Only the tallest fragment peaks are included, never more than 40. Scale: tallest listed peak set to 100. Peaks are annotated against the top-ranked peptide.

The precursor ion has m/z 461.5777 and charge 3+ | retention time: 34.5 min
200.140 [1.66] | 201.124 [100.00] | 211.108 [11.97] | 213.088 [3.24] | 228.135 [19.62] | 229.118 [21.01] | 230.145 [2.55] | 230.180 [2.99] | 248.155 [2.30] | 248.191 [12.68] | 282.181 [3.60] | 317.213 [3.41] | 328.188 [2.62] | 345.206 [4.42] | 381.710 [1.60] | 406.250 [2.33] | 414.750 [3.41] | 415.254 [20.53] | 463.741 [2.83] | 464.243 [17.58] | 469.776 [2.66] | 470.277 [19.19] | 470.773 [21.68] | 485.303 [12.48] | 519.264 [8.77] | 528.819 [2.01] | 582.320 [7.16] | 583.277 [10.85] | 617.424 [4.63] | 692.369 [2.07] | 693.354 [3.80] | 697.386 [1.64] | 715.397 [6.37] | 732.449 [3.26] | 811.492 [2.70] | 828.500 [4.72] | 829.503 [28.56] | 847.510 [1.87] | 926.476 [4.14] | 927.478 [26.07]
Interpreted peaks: 248.191: y2 +PK(+4.03); 583.277: y5 +PAS(+79.97); 715.397: y6 +K(+4.03); 927.478: y8 +PD; 464.243: y8²⁺; 229.118: b2 +DL; 328.188: b3 +V; 230.180: y2-H2O; 317.213: y3-H3PO4; 485.303: y5-H3PO4; 617.424: y6-H3PO4; 697.386: y6-H2O; 732.449: y7-H3PO4; 829.503: y8-H3PO4; 415.254: y8-H3PO4²⁺; 519.264: y9-H2O²⁺; 528.819: y10-H3PO4²⁺; 211.108: b2-H2O; 201.124: a2; 200.140: internal VQ-CO; 213.088: internal PD; 228.135: internal VQ; 248.155: internal DK(+4.03); 345.206: internal PDK(+4.03)
Suggested sequence: DLVQPDK(+4.03)PAS(+79.97)PK(+4.03)
Confidence: almost certain
Mods: a SILAC label on K7, phosphorylation on S10 and a SILAC label on K12; Formula: C57H88[2H]8N15O22P; Theoretical neutral mass: 1381.7094 Da; Cleavages seen: 6 of 11; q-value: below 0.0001; From protein: Zinc finger CCCH domain-containing protein 14 (ZC3H14, Q6PJT7); Protein positions: 506-517; Precursor neutral mass: 1381.711 Da; Order not shown by the fragments: D1-L2, P5-D6, P8-S10, P11-K12

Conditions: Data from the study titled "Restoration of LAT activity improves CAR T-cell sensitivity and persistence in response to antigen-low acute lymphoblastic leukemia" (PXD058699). Material from Homo sapiens was analysed. Recorded for this sample: strain: Jurkat (CD22BBz CAR clone) co-incubated with NALM6; material: cells; time: 15 min co-incubation; extract: phosphopeptides (TiO2 and Fe-NTA enrichment); fraction: high pH fraction 5. Proteins were digested with trypsin. These are HCD spectra acquired on Q Exactive HF-X.